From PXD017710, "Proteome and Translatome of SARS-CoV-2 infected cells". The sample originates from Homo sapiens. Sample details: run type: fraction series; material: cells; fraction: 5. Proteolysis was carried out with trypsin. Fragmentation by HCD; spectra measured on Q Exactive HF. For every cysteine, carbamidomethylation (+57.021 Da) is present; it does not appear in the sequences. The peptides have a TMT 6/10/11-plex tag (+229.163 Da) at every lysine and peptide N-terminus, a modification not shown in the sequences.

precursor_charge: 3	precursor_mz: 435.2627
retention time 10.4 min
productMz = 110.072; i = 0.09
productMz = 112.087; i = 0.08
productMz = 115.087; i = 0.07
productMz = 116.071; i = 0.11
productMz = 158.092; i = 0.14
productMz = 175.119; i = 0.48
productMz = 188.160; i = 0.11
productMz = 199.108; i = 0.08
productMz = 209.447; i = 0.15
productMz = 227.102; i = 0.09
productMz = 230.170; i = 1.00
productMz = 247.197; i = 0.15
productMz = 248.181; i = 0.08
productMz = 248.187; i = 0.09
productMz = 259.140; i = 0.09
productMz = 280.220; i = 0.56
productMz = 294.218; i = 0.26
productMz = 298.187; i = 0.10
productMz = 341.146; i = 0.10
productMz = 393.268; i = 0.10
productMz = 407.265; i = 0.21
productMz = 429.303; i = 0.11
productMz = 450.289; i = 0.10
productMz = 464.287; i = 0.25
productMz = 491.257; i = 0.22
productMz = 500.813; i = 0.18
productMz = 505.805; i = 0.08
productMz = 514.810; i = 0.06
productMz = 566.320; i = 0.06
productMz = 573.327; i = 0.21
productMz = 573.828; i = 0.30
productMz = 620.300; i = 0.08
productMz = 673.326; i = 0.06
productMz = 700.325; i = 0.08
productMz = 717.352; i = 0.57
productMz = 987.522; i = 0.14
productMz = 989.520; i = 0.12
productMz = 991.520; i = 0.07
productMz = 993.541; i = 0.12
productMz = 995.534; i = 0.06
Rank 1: KPENTTR [very high, 99%]
Modified residues: only the fixed ones | Bonds covered: 6 of 6 | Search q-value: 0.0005 | From protein: CKLF-like MARVEL transmembrane domain-containing protein 6 (CMTM6, Q9NX76) | Protein's organism: Homo sapiens
Identified fragments:
productMz = 110.072; i = 0.09; ion = n/a
productMz = 112.087; i = 0.08; ion = Imm-R-NH3
productMz = 115.087; i = 0.07; ion = n/a
productMz = 116.071; i = 0.11; ion = n/a
productMz = 158.092; i = 0.14; ion = y1-NH3
productMz = 175.119; i = 0.48; ion = y1
productMz = 188.160; i = 0.11; ion = n/a
productMz = 199.108; i = 0.08; ion = n/a
productMz = 209.447; i = 0.15; ion = n/a
productMz = 227.102; i = 0.09; ion = n/a
productMz = 230.170; i = 1.00; ion = tag ion
productMz = 247.197; i = 0.15; ion = n/a
productMz = 248.181; i = 0.08; ion = n/a
productMz = 248.187; i = 0.09; ion = n/a
productMz = 259.140; i = 0.09; ion = y2-NH3
productMz = 280.220; i = 0.56; ion = n/a
productMz = 294.218; i = 0.26; ion = b1 2+
productMz = 298.187; i = 0.10; ion = n/a
productMz = 341.146; i = 0.10; ion = int. PEN
productMz = 393.268; i = 0.10; ion = n/a
productMz = 407.265; i = 0.21; ion = b3 2+
productMz = 429.303; i = 0.11; ion = n/a
productMz = 450.289; i = 0.10; ion = n/a
productMz = 464.287; i = 0.25; ion = b4 2+
productMz = 491.257; i = 0.22; ion = y4
productMz = 500.813; i = 0.18; ion = n/a
productMz = 505.805; i = 0.08; ion = b5-H2O 2+
productMz = 514.810; i = 0.06; ion = b5 2+
productMz = 566.320; i = 0.06; ion = n/a
productMz = 573.327; i = 0.21; ion = n/a
productMz = 573.828; i = 0.30; ion = n/a
productMz = 620.300; i = 0.08; ion = y5
productMz = 673.326; i = 0.06; ion = n/a
productMz = 700.325; i = 0.08; ion = y6-NH3
productMz = 717.352; i = 0.57; ion = y6
productMz = 987.522; i = 0.14; ion = n/a
productMz = 989.520; i = 0.12; ion = n/a
productMz = 991.520; i = 0.07; ion = n/a
productMz = 993.541; i = 0.12; ion = n/a
productMz = 995.534; i = 0.06; ion = n/a